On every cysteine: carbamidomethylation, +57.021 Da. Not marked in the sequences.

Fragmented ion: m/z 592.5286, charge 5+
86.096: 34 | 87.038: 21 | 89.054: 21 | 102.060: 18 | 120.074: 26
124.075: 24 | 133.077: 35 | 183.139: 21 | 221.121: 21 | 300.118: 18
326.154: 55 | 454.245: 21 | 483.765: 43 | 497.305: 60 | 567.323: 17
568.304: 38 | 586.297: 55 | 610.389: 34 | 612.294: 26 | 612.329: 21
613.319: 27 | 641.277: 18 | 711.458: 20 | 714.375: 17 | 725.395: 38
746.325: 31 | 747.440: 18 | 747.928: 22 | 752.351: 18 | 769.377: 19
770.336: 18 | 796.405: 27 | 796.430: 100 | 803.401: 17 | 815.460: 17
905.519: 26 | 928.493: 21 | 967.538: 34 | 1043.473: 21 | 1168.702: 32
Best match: RLLNITSEIKPLDISDAIAVAITHAQR
Confidence: 0.60
What each peak is: 86.096 = Imm-L/I, 183.139 = b3-H2O++, 567.323 = y11-NH3++, 612.329 = y5, 711.458 = b6, 725.395 = y6, 747.440 = b13++, 796.430 = y7, 1168.702 = b10

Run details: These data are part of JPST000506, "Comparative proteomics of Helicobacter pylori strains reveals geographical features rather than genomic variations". Enzyme: trypsin.